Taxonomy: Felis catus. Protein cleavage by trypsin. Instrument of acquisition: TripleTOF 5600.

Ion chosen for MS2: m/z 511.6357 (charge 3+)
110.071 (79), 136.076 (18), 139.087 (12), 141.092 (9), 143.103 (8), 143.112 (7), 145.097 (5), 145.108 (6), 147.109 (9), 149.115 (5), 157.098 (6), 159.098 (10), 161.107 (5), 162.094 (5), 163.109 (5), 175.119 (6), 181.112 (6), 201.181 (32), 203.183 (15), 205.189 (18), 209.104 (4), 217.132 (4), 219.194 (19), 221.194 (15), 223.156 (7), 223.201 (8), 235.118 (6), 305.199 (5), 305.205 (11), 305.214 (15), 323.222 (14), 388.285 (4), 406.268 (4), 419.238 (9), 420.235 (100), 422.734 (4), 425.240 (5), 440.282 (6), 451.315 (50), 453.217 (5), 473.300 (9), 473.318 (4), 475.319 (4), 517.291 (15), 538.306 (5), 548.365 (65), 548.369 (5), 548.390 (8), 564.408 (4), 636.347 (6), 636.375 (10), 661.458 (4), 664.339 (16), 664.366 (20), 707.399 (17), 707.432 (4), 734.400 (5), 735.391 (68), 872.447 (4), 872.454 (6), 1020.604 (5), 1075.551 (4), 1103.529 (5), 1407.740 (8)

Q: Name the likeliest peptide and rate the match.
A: [+304.2054]-DPFAHLPK[+304.2054]
Confidence in the match: very strong, 99%

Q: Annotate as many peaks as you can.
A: 451.315 y1; 548.369 y2; 661.458 y3; 420.235 b1; 517.291 b2; 664.366 b3; 735.391 b4; 872.454 b5; 636.375 a3; 707.399 a4; 209.104 internal AH; 419.238 internal AHLP; 110.071 immonium H; 305.214 tag ion